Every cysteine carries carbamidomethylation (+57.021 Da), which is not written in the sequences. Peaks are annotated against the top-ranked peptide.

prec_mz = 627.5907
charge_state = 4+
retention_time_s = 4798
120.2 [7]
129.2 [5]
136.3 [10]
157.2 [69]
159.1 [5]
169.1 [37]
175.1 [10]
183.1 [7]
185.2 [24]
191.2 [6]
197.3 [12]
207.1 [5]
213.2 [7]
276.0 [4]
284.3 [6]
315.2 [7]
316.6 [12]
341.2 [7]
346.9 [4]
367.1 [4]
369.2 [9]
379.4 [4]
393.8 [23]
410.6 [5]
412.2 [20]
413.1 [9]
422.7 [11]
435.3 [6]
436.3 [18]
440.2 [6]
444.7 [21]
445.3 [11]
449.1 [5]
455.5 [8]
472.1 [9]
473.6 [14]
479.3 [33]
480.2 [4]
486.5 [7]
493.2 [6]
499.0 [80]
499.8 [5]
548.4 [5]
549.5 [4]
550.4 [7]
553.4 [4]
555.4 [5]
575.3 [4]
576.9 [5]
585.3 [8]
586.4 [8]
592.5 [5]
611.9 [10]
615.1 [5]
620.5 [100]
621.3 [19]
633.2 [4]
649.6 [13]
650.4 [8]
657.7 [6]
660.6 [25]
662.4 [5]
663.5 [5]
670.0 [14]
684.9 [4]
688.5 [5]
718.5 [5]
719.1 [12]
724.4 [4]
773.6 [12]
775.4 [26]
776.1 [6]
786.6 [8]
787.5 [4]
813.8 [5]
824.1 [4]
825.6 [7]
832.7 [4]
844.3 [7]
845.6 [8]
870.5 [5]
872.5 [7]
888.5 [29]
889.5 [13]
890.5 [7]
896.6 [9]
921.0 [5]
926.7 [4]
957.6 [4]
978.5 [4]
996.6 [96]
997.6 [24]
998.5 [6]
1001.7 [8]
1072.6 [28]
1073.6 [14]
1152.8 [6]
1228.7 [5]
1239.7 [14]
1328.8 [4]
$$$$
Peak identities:
175.1 → y(1)+ +R
435.3 → y(3)+ +FL
550.4 → y(4)+ +D
649.6 → y(5)+ +V
786.6 → y(6)+ +H
393.8 → y(6)++
996.6 → y(8)+ +PL
499.0 → y(8)++
548.4 → y(9)++ +V
1152.8 → y(10)+ +G
1239.7 → y(11)+ +S
620.5 → y(11)++
718.5 → y(13)++ +PV
776.1 → y(14)++ +D
832.7 → y(15)++ +L
896.6 → y(16)++ +Q
775.4 → y(20)+++
185.2 → b(2)+ +AI
553.4 → b(5)+ +PRD
422.7 → b(7)++ +YQ
957.6 → b(8)+ +L
1072.6 → b(9)+ +D
157.2 → a(2)+ or y(1)-H2O+
479.3 → b(8)++ or y(13)+++
120.2 → imm(F)
136.3 → imm(Y)
787.5 → y(6)+ isotope
997.6 → y(8)+ isotope
1073.6 → b(9)+ isotope
Sequences that fit:
#1 AIPRDYQLDPVSGVPLHVDFLR (99%)
Modifications: none
Formula: C115H179N31O32
Calculated monoisotopic mass: 2506.3332 Da
Precursor error: +0.2 ppm
Source protein: Large ribosomal subunit protein bL25 (rplY, A9W5L4)
Position in protein: 75-96
Organism: Methylorubrum extorquens

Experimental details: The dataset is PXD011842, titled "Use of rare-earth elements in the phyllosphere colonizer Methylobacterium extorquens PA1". The analysed material came from Methylorubrum extorquens PA1. Recorded for this sample: strain: PA1; material: bacterial cells. Protease used: trypsin. MS2 spectra: HCD, acquired on Orbitrap Fusion. Expect fragment mass errors of up to 0.5 m/z.